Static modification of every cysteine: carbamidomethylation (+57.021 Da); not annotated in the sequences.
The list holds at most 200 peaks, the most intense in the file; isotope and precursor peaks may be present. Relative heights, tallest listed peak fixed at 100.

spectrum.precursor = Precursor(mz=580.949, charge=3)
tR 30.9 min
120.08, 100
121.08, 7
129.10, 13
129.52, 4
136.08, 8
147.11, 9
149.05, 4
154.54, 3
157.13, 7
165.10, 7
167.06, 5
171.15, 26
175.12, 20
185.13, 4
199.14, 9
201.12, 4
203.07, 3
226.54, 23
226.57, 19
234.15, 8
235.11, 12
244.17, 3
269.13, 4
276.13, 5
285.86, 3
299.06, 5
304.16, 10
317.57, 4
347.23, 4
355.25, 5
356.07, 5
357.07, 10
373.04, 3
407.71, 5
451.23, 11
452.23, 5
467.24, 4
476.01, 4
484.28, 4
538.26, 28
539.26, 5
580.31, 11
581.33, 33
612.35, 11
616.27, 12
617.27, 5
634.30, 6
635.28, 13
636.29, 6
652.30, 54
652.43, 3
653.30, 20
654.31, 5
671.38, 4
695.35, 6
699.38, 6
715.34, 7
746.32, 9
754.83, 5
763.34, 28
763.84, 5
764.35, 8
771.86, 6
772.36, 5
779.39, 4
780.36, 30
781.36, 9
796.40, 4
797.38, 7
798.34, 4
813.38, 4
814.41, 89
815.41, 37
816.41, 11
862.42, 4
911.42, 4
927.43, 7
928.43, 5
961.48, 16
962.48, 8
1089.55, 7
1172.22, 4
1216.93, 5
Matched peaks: 175.12 = y1, 304.16 = y2, 451.23 = y3, 538.26 = y4, 652.30 = y5, 780.36 = y6, 927.43 = y7, 771.86 = y12++, 199.14 = b2, 355.25 = b3, 484.28 = b4, 612.35 = b5, 699.38 = b6, 814.41 = b7, 407.71 = b7++, 961.48 = b8, 1089.55 = b9, 634.30 = y5-H2O, 635.28 = y5-NH3, 763.34 = y6-NH3, 796.40 = b7-H2O, 797.38 = b7-NH3, 171.15 = a2, 671.38 = a6, 203.07 = int. SD, 235.11 = int. SF, 276.13 = int. FQ, 120.08 = F immonium, 121.08 = F immonium isotope, 539.26 = y4 isotope, 636.29 = y5-NH3 isotope, 653.30 = y5 isotope, 654.31 = y5 2nd isotope, 772.36 = y12++ isotope, 781.36 = y6 isotope, 815.41 = b7 isotope, 816.41 = b7 2nd isotope, 928.43 = y7 isotope, 962.48 = b8 isotope
What it could be:
* VVREQSDFQNSFER 99%
Matched intensity: 68%
Cleavages seen: 12 of 13
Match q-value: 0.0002
From protein: Pyruvate carboxylase (FOMPIDRAFT_1023509, S8FHS0)
Measured neutral mass: 1739.825 Da
Residues whose order the peaks leave open: none

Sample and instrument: Source organism: Fomitopsis pinicola. Protein cleavage by trypsin. The peptides were measured on Orbitrap Exploris 480.